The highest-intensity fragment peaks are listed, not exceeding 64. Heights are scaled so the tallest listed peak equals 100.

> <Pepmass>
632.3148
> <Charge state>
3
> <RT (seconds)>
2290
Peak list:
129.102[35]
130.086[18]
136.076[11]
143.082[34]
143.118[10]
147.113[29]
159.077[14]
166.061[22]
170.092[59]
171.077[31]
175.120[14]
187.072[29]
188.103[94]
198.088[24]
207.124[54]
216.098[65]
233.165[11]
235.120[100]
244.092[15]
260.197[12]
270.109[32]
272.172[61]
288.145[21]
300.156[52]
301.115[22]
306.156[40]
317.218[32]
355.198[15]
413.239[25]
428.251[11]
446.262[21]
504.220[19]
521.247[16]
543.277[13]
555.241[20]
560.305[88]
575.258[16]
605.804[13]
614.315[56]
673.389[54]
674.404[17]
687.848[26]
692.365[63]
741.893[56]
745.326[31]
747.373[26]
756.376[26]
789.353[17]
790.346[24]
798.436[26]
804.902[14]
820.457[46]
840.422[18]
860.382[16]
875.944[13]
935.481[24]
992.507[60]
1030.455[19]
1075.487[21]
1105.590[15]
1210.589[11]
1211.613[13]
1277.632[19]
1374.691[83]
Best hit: (+57.02)-SAAPHPGDIGDFINEGLK, probability 80%
Neutral mass: 1893.923 Da
Peak annotations:
mz,ion
129.102,y(1)-18
130.086,y(1)-17
143.082,int. AA
147.113,y(1)
159.077,int. EG-28
187.072,int. EG
188.103,a(2)
198.088,b(2)-18
207.124,int. PH-28
216.098,b(2)
235.120,int. PH
244.092,int. NE
260.197,y(2)
270.109,int. PGD
300.156,int. EGL
301.115,int. NEG
306.156,int. APH
317.218,y(3)
428.251,y(4)-18
446.262,y(4)
504.220,int. PHPGD
521.247,b(5)
543.277,y(5)-17
555.241,int. PGDIGD
560.305,y(5)
673.389,y(6)
687.848,y(13)^2
747.373,y(14)-18^2
756.376,y(14)^2
790.346,b(8)
804.902,y(15)^2
820.457,y(7)
840.422,y(16)^2
875.944,y(17)^2
935.481,y(8)
992.507,y(9)
1075.487,b(11)
1105.590,y(10)
1277.632,y(12)
1374.691,y(13)

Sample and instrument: Source organism: Homo sapiens. Recorded for this sample: material: lens fiber cells; extract: urea-insoluble fraction. The protease here was trypsin. The spectra come from Q Exactive, and fragmentation was by HCD.